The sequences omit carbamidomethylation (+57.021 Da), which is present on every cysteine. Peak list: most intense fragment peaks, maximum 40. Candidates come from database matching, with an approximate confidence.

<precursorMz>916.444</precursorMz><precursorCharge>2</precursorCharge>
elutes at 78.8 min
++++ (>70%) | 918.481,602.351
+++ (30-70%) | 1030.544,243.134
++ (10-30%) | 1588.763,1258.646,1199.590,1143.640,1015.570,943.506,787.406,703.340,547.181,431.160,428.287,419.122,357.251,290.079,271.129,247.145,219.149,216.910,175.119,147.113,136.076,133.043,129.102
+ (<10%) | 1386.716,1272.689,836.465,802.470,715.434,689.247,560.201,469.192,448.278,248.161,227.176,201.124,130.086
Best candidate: [+42.0106]-DICEEQVNSLPGSITK [85%]; alternatively another sequence or form [15%]
Mods: acetylation on the N-terminus; Calculated mass: 1830.8669 Da
Assignments:
129.102 y(1)-H2O
130.086 y(1)-NH3
133.043 imm(C(cam))
147.113 y(1)
243.134 a(2)
248.161 y(2)
271.129 b(2)
419.122 internal-CEE
431.160 b(3)
448.278 y(4)
547.181 internal-CEEQ
560.201 b(4)
602.351 y(6)
689.247 b(5)
715.434 y(7)
802.470 y(8)
1015.570 y(10)
1143.640 y(11)
1272.689 y(12)

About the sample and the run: Material from Homo sapiens was analysed. The sample: material: wound fluid; clinical group: fingertip amputation wound; treatment: silicone finger cap. The sample was digested using trypsin. The instrument used was Q Exactive HF.